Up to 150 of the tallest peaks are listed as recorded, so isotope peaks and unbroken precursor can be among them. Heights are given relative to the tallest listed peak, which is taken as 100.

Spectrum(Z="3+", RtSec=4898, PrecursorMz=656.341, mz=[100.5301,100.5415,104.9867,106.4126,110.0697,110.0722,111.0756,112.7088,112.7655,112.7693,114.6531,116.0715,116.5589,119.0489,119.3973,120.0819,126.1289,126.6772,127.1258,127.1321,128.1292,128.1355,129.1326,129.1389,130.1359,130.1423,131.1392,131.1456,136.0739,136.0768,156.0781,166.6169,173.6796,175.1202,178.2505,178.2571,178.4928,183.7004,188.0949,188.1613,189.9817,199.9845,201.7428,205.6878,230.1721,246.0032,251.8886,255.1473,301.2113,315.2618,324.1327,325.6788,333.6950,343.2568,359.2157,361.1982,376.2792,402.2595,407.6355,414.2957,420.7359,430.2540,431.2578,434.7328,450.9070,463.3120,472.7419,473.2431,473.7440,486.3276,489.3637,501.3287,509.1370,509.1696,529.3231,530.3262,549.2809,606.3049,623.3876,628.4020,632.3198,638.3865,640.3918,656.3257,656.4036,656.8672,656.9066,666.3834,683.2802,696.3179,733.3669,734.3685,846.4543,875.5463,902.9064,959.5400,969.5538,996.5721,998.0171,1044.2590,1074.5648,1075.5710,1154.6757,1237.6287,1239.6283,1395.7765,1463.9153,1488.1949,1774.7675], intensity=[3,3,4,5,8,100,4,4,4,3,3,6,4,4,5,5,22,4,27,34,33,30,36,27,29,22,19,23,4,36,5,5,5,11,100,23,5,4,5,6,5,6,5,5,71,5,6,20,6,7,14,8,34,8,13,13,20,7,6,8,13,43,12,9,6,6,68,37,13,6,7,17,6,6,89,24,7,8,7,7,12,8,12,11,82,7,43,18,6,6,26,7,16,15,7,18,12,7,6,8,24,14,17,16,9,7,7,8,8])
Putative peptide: [TMT6plex]-EAVHYDLLTM[Oxidation]NYPR
ID confidence: 99%
Elemental formula: C85[13C]4H136N21[15N]O26S | Bond coverage: 8 of 13 | From protein: Fumarate reductase/succinate dehydrogenase flavoprotein domain protein (Dhaf_2538, B8FUF1) | Protein positions: 400-413 | Organism: Desulfitobacterium hafniense | Neutral mass: 1966.001 Da
Peak assignments: y1+ +R (175.12), y4+ +NYP (549.28), y5+ +M[Oxidation] (696.32), b1+ +[TMT6plex]-E (359.22), b2+ +A (430.25), b3+ +V (529.32), b4+ +H (666.38), b4++ (333.70), b6++ +YD (472.74), y2-NH3+ (255.15), y5-CH4SO+ (632.32), y6-CH4SO+ (733.37), y7-CH4SO+ (846.45), y8-CH4SO+ (959.54), y9-CH4SO+ (1074.56), y10-CH4SO+ (1237.63), a2+ (402.26), a3+ (501.33), a4+ (638.39), imm(H) (110.07), imm(Y) (136.08), whole tag (230.17), tag reporter (126.13), tag reporter (127.13), tag reporter (127.13), tag reporter (128.13), tag reporter (128.14), tag reporter (129.13), tag reporter (129.14), tag reporter (130.14), tag reporter (130.14), tag reporter (131.14), tag reporter (131.15), imm(H) isotope (111.08), b2+ isotope (431.26), b6++ isotope (473.24), b6++ 2nd isotope (473.74), b3+ isotope (530.33), y6-CH4SO+ isotope (734.37), y9-CH4SO+ isotope (1075.57)

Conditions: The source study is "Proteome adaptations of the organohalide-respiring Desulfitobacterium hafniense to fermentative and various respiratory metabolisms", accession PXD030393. Source organism: Desulfitobacterium hafniense DCB-2. Proteolysis was carried out with trypsin. Which instrument and fragmentation? Orbitrap Fusion Lumos and HCD.